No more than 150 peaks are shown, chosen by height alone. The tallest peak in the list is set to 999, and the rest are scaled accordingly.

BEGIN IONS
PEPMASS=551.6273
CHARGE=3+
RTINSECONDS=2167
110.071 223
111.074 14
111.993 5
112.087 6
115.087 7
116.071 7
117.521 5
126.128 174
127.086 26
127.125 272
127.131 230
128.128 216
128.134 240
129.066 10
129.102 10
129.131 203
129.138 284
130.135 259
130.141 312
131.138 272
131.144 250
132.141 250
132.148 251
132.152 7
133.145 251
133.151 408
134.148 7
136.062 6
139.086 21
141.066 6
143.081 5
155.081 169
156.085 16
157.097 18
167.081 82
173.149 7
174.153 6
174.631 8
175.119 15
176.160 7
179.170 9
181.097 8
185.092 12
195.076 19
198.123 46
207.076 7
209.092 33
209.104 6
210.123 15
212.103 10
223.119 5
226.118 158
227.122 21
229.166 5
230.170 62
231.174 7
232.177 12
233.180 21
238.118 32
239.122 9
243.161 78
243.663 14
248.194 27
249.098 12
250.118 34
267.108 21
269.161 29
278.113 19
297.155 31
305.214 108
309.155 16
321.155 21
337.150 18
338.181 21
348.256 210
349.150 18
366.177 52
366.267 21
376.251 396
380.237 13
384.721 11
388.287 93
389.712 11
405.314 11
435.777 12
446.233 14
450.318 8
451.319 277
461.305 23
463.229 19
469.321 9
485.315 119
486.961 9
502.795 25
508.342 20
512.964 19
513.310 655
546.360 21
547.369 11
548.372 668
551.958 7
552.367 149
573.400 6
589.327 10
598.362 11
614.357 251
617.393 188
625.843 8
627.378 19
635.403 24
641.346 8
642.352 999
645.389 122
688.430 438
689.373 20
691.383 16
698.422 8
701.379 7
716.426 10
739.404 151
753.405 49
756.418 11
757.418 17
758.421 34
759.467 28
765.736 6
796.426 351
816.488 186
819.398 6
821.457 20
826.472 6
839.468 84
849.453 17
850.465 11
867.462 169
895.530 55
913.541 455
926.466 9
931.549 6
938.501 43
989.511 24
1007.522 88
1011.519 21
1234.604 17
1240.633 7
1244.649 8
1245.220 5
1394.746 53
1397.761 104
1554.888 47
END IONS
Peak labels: 451.319 (y1 +K(+304.21)) | 548.372 (y2 +P) | 1011.519 (y7) | 376.251 (b1 +(+304.21)-A) | 513.310 (b2 +H) | 642.352 (b3 +E) | 739.404 (b4 +P) | 796.426 (b5 +G) | 867.462 (b6 +A) | 938.501 (b7 +A) | 617.393 (y3-98) | 688.430 (y4-98) | 759.467 (y5-98) | 380.237 (y5-98^2) | 816.488 (y6-98) | 913.541 (y7-98) | 389.712 (b5-18^2) | 849.453 (b6-18) | 1007.522 (b8-98) | 348.256 (a1) | 485.315 (a2) | 614.357 (a3) | 839.468 (a6) | 115.087 (internal AA-28) | 127.086 (internal PG-28) | 129.066 (internal GA) | 143.081 (internal AA) | 155.081 (internal PG) | 226.118 (internal PGA) | 249.098 (internal HE-18) | 267.108 (internal HE) | 297.155 (internal PGAA) | 110.071 (immonium H) | 305.214 (cleaved tag) | 126.128 (reporter ion) | 127.125 (reporter ion) | 127.131 (reporter ion) | 128.128 (reporter ion) | 128.134 (reporter ion) | 129.131 (reporter ion) | 129.138 (reporter ion) | 130.135 (reporter ion) | 130.141 (reporter ion) | 131.138 (reporter ion) | 131.144 (reporter ion) | 132.141 (reporter ion) | 132.148 (reporter ion) | 132.152 (reporter ion) | 133.145 (reporter ion) | 133.151 (reporter ion) | 134.148 (reporter ion) | 111.074 (immonium H 13C) | 156.085 (internal PG 13C) | 227.122 (internal PGA 13C)
Best match: (+304.21)-AHEPGAAS(+79.97)PK(+304.21) (0.99)
Monoisotopic mass: 1651.8580 Da | Precursor mass error: +1.2 ppm | Explained intensity: 83% | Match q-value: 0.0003 | Residues whose order the peaks leave open: none

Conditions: Taxonomy: Rattus norvegicus. Recorded for this sample: material: hippocampus; time: aged (70 weeks old at start); extract: phosphopeptide enrichment; tmt mix: ethanol gavage and water gavage rats; fraction: 5. Proteins were cut into peptides with trypsin. Which instrument? Q Exactive HF.